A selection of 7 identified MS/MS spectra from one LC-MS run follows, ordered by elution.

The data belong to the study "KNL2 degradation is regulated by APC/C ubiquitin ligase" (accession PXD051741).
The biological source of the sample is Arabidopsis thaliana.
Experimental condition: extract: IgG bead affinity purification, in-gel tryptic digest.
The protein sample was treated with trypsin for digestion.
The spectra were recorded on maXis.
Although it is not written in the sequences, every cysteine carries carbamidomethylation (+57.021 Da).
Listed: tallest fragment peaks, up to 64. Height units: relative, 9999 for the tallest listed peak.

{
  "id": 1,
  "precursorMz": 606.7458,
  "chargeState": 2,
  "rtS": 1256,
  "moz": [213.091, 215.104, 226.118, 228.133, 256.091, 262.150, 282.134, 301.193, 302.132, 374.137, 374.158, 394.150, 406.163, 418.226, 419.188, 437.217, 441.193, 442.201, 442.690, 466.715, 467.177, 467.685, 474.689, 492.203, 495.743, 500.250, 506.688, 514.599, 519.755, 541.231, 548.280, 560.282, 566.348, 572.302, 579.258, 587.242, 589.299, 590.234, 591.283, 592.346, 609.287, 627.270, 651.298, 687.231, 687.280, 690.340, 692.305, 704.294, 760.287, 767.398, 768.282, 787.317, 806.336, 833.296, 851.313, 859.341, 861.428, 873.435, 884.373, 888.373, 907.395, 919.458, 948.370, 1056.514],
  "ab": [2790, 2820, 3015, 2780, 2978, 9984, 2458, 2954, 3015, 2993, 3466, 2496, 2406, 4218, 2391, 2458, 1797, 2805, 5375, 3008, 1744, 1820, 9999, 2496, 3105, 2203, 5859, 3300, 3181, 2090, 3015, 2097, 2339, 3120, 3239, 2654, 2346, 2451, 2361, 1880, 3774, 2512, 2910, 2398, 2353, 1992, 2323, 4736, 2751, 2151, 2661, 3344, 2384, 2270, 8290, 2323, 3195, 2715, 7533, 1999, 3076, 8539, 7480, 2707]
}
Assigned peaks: 262.150 = y2+; 474.689 = y8-CH4SO++; 492.203 = y4+; 506.688 = y8++; 768.282 = y6+; 948.370 = y8-CH4SO+
What it could be: {"SLPM[+15.9949]EM[+15.9949]DDSR": "fairly confident"}
Modifications: oxidation on M4 and oxidation on M6; Chemical formula: C46H77N13O21S2; Mass error: -2.3 ppm; Bonds covered: 4 of 9; Measured neutral mass: 1211.477 Da

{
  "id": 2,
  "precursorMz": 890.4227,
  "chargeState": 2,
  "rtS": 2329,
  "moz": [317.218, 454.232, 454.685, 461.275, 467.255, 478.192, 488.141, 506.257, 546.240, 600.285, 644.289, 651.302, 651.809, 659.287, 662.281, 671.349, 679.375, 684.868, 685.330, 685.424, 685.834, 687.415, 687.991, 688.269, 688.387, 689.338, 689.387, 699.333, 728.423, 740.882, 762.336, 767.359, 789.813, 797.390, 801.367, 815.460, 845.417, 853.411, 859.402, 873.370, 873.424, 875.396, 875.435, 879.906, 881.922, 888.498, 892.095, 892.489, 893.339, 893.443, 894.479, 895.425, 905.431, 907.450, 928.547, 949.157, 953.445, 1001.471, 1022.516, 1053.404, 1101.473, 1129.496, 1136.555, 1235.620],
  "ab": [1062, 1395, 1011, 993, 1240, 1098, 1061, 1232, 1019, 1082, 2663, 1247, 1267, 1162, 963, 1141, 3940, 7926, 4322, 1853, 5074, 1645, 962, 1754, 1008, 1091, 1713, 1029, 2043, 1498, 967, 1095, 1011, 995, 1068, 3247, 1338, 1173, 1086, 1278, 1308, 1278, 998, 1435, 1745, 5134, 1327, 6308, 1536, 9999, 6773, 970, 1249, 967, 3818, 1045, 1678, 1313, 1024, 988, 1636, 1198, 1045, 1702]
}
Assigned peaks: 317.218 = y3+; 644.289 = b6+; 679.375 = y6+; 797.390 = y14++; 853.411 = y15-NH3++; 873.370 = b8+; 881.922 = precursor-NH3++; 1022.516 = y9+; 1101.473 = b10+; 1136.555 = y10+; 1235.620 = y11+
What it could be: {"GEDDKVNDLDSQFLGK": "fairly confident"}
Modifications: none; Chemical formula: C75H118N20O30; Mass error: -0.8 ppm; Bonds covered: 7 of 15; Source protein: Kinetochore protein NDC80 homolog (NDC80, Q9M1G5); Organism: Arabidopsis thaliana; Measured neutral mass: 1778.831 Da

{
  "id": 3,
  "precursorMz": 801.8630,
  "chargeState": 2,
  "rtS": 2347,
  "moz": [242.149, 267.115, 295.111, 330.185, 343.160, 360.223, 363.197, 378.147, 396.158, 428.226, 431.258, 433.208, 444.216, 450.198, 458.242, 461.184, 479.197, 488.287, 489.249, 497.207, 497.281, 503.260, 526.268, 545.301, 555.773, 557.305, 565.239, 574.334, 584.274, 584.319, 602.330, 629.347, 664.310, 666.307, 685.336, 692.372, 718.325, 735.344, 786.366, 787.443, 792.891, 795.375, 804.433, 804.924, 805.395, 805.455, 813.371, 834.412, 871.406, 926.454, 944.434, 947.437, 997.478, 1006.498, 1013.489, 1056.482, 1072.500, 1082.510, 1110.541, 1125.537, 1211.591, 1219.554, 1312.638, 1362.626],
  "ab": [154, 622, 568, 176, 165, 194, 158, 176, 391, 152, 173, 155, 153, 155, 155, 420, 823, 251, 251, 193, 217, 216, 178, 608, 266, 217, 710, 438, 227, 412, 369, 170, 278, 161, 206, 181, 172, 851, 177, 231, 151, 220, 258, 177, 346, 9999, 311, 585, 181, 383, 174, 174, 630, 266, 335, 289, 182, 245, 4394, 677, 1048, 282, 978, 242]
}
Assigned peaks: 565.239 = y5+; 664.310 = y6+; 718.325 = y7-NH3+; 735.344 = y7+; 834.412 = y8+; 997.478 = y9+; 1125.537 = y10+
What it could be: {"FGSDAQYVAVGSMDR": "fairly confident"}
Modifications: none; Chemical formula: C68H103N19O24S; Mass error: -1.8 ppm; Bonds covered: 6 of 14; Measured neutral mass: 1601.711 Da

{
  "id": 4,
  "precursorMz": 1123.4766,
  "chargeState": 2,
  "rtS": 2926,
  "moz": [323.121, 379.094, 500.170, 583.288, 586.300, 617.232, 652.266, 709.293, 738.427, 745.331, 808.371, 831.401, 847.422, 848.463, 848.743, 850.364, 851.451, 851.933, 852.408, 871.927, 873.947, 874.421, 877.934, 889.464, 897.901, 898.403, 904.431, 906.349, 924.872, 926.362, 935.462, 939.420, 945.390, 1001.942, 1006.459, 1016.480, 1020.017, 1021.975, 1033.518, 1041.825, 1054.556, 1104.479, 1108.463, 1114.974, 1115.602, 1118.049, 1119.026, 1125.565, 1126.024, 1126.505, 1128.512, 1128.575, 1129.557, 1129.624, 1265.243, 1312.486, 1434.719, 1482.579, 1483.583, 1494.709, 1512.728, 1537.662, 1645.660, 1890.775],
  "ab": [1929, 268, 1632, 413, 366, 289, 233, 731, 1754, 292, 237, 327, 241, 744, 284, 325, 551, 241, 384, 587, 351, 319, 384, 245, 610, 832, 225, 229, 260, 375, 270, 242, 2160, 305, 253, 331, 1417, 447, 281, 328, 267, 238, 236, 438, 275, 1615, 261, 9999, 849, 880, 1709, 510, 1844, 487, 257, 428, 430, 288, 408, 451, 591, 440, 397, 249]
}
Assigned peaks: 583.288 = b5-H2O+; 652.266 = y5+; 709.293 = y6+; 808.371 = y7+; 906.349 = y8-NH3+; 945.390 = y16++; 1001.942 = y17++; 1114.974 = precursor-NH3++; 1312.486 = y11+; 1482.579 = y13+; 1483.583 = y13+ M+1; 1537.662 = b13+; 1645.660 = y14+
What it could be: {"ENIPFYGIDCNDVGTNDM[+15.9949]R": "fairly confident"}
Modifications: oxidation on M18; Chemical formula: C93H140N26O35S2; Mass error: -1.3 ppm; Bonds covered: 8 of 18; Measured neutral mass: 2244.939 Da

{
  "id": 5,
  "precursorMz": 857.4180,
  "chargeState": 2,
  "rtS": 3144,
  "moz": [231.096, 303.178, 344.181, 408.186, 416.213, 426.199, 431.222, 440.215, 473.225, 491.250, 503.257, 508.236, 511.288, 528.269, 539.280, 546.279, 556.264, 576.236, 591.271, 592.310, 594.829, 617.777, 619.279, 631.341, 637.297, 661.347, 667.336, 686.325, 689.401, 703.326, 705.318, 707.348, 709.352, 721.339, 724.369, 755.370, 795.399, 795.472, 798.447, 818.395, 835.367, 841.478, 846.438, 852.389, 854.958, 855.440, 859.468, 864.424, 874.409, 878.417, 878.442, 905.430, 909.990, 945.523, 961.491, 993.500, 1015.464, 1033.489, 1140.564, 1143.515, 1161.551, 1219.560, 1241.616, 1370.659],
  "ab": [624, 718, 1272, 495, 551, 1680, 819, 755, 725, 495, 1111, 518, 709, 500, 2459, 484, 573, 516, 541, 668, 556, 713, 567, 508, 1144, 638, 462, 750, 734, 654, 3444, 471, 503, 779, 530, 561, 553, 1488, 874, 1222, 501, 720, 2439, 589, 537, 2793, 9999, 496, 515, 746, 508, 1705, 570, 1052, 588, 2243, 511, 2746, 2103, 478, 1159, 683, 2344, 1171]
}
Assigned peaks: 231.096 = b2+; 344.181 = b3+; 473.225 = b4+; 491.250 = LETF internal; 556.264 = b5-H2O+; 661.347 = y6+; 703.326 = b6-H2O+; 721.339 = b6+; 846.438 = y8+; 993.500 = y9+; 1140.564 = y10+; 1241.616 = y11+; 1370.659 = y12+
What it could be: {"TELETFFGQNALESK": "confident"}
Modifications: none; Chemical formula: C76H116N18O27; Mass error: -2.5 ppm; Bonds covered: 7 of 14; Measured neutral mass: 1712.821 Da

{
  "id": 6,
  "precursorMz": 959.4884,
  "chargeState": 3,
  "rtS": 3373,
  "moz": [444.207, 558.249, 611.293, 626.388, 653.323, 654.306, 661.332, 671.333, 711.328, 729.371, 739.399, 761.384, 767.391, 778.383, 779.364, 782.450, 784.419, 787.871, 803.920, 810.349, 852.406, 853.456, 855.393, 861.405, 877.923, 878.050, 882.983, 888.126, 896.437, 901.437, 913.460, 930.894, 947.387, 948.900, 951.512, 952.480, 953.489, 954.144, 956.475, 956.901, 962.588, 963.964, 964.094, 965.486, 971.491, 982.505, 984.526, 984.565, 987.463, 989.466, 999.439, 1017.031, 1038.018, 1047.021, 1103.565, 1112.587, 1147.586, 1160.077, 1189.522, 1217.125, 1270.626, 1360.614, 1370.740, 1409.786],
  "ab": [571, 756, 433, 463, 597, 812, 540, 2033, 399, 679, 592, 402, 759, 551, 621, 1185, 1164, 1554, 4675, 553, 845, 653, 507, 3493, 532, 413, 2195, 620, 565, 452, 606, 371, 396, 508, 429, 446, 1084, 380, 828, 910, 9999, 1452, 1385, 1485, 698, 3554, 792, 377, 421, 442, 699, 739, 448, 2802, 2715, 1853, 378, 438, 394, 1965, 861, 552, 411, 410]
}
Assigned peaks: 444.207 = b4+; 558.249 = b5+; 653.323 = b6-H2O+; 654.306 = b6-NH3+; 671.333 = b6+; 767.391 = b7-NH3+; 784.419 = b7+; 803.920 = y14++; 853.456 = y15++; 888.126 = y24+++; 896.437 = b8-NH3+; 913.460 = b8+; 952.480 = b9-H2O+; 953.489 = precursor-H2O+++; 982.505 = y18++; 1038.018 = y19-H2O++; 1047.021 = y19++; 1103.565 = y20++; 1217.125 = y22++; 1270.626 = b12+
What it could be: {"DVTQNLIEGSNVPSECTPIHLNLVAR": "fairly confident"}
Modifications: only the fixed ones; Chemical formula: C122H202N36O42S; Mass error: -2.2 ppm; Bonds covered: 8 of 25; Measured neutral mass: 2875.443 Da

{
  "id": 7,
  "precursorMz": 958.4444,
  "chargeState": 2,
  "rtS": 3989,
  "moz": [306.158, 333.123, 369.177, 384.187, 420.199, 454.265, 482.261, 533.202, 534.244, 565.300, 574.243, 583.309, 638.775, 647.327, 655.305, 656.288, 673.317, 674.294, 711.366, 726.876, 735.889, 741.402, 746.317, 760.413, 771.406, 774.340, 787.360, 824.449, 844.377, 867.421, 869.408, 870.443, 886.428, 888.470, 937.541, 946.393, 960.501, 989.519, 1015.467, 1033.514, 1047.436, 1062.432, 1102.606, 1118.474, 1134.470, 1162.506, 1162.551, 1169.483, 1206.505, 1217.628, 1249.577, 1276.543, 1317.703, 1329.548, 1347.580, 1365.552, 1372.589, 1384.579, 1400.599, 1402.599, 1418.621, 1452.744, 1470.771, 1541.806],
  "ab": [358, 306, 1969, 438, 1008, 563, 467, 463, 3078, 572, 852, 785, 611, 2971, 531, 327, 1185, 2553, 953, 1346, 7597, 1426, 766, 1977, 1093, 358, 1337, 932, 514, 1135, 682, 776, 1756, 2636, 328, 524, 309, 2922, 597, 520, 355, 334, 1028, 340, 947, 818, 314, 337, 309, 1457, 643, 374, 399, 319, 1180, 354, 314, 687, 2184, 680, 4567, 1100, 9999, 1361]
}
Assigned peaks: 741.402 = y6+; 870.443 = y7+; 1033.514 = y8+; 1162.551 = y9+; 1249.577 = y10+
What it could be: {"DGFISFSEYEPPSWVR": "fairly confident"}
Modifications: none; Chemical formula: C90H122N20O27; Mass error: -2.4 ppm; Bonds covered: 5 of 15; Measured neutral mass: 1914.874 Da